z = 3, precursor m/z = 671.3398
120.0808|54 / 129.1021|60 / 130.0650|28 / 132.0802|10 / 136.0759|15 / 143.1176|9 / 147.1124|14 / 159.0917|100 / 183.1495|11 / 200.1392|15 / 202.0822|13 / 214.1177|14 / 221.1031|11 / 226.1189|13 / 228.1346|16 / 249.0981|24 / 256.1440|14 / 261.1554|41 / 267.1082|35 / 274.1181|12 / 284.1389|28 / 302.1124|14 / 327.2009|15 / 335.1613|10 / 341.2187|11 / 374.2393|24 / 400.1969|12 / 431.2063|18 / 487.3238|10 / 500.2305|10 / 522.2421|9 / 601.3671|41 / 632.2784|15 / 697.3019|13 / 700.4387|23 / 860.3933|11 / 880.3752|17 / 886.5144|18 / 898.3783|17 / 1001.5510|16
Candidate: EHPWFSNIDWVNLLNK, 0.99
PTMs: none
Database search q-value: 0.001
Protein's organism: Plasmodium falciparum
Measured neutral mass: 2010.998 Da
Residues the ladder does not order: E1-H2, P3-F5, S6-N7, I8-D9
Peak labels: imm F at 120.0808; y1-H2O at 129.1021; y1 at 147.1124; imm W at 159.0917; internal-NI-CO at 200.1392; internal-SN at 202.0822; internal-VN at 214.1177; internal-NI at 228.1346; b2-H2O at 249.0981; internal-PW-CO at 256.1440; y2 at 261.1554; b2 at 267.1082; internal-DW-CO at 274.1181; internal-PW at 284.1389; internal-DW at 302.1124; internal-VNL at 327.2009; internal-NLL at 341.2187; y3 at 374.2393; internal-WVN at 400.1969; internal-PWF at 431.2063; y4 at 487.3238; y5 at 601.3671; internal-PWFSN at 632.2784; b5 at 697.3019; y6 at 700.4387; b7-H2O at 880.3752; y7 at 886.5144; b7 at 898.3783

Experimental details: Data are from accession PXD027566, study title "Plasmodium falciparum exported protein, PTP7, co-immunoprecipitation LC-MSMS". Taxon: Plasmodium falciparum 3D7. The sample: material: infected red blood cells, mid-trophozoite stage; genotype: PTP7-GFP endogenous tag; treatment: GFP-Trap pull-down of PTP7-GFP; time: mid-trophozoite stage; medium: RPMI 1640 with human serum and AlbuMAX II, human red blood cells; extract: co-immunoprecipitation eluate (GFP-Trap). The digestion used trypsin. Recorded on Q Exactive HF.